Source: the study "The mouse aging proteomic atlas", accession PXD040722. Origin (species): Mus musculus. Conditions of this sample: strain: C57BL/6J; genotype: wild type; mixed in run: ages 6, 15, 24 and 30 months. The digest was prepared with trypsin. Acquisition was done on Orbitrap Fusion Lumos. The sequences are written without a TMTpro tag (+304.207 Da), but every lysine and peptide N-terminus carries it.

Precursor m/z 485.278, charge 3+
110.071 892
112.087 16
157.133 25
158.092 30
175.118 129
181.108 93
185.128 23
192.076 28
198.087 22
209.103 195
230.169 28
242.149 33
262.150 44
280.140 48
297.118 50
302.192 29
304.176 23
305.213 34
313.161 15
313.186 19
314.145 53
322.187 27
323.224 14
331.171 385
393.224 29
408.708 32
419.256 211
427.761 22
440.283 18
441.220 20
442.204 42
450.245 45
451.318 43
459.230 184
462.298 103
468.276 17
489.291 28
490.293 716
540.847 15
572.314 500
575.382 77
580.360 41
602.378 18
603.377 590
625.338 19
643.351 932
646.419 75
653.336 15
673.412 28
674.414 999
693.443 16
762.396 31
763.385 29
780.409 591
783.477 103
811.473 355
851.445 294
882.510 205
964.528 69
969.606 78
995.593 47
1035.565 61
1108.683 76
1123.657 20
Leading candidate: NALAHALQS(-18.01)SR, 0.85
Modified residues: dehydration on S9
Calculated mass: 1452.8122 Da
Explained intensity: 93%
Cleavages seen: 10 of 10
Observed mass: 1452.812 Da
Residues whose order the peaks leave open: none
Peak identities: immonium H at 110.071; immonium R-NH3 at 112.087; internal-AL-CO at 157.133; y1-NH3+ at 158.092; y1+ at 175.118; internal-AH-CO at 181.108; internal-AL at 185.128; internal-QS(-18.01) at 198.087; internal-AH at 209.103; internal-LQ at 242.149; y2+ at 262.150; internal-AHA at 280.140; tag ion at 305.213; y3-H2O+ at 313.161; internal-ALQ at 313.186; y3-NH3+ at 314.145; internal-LAH at 322.187; y3+ at 331.171; internal-ALAH at 393.224; b1+ at 419.256; y4-H2O+ at 441.220; y4-NH3+ at 442.204; internal-HALQ at 450.245; y4+ at 459.230; a2+ at 462.298; b7-H2O++ at 489.291; b2+ at 490.293; y5+ at 572.314; a3+ at 575.382; b3+ at 603.377; y6-H2O+ at 625.338; y6+ at 643.351; a4+ at 646.419; b4+ at 674.414; y7-H2O+ at 762.396; y7-NH3+ at 763.385; y7+ at 780.409; a5+ at 783.477; b5+ at 811.473; y8+ at 851.445; b6+ at 882.510; y9+ at 964.528; b7+ at 995.593; y10+ at 1035.565; b8+ at 1123.657